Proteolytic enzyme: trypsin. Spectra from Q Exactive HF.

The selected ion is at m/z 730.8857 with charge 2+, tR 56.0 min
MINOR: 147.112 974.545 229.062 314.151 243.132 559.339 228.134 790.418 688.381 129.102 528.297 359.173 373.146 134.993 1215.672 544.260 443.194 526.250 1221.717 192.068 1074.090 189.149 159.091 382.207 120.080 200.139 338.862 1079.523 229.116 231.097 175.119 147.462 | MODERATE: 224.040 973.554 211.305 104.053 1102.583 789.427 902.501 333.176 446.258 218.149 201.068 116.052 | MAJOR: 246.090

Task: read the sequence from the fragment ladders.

Precursor m/z 730.8857, charge 2+, neutral mass 1459.757 Da.

With water plus a proton (19.018) as the starting point, the y ladder from the C-terminus reads:
y1 147.112: +128.094 = K
y2 218.149: +71.037 = A
y3 333.176: +115.027 = D
y4 446.258: +113.082 = L/I
y5 559.339: +113.081 = L/I
y6 688.381: +129.042 = E
y7 789.427: +101.046 = T
y8 902.501: +113.074 = L/I
y9 973.554: +71.053 = A
y10 1102.583: +129.029 = E
y11 1215.672: +113.089 = L/I
Delta mass, final y ion to intact peptide (MH+): 245.09 = maybe M + N; order not shown

For the b series, read from the N-terminus and start from a proton (1.007):
b2 246.090: +245.083 = maybe M + N; order not shown
b3 359.173: +113.083 = L/I

Sequence with mass gaps: [245.083]LEALTELLDAK. L is written for L/I.

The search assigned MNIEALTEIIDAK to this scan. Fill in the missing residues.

245.083: MN, 245.083 by calculation
Peptide mass: 1459.759 Da (calculated).

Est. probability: 99%
Identified fragments: 104.053 [M immonium], 129.102 [y1-H2O], 147.112 [y1], 200.139 [y2-H2O], 218.149 [y2], 228.134 [int(NI)], 229.062 [b2-NH3], 229.116 [int(ID)], 231.097 [int(TE)], 243.132 [int(IE)], 246.090 [b2], 333.176 [y3], 359.173 [b3], 446.258 [y4], 559.339 [y5], 688.381 [y6], 789.427 [y7], 902.501 [y8], 973.554 [y9], 1102.583 [y10], 1215.672 [y11]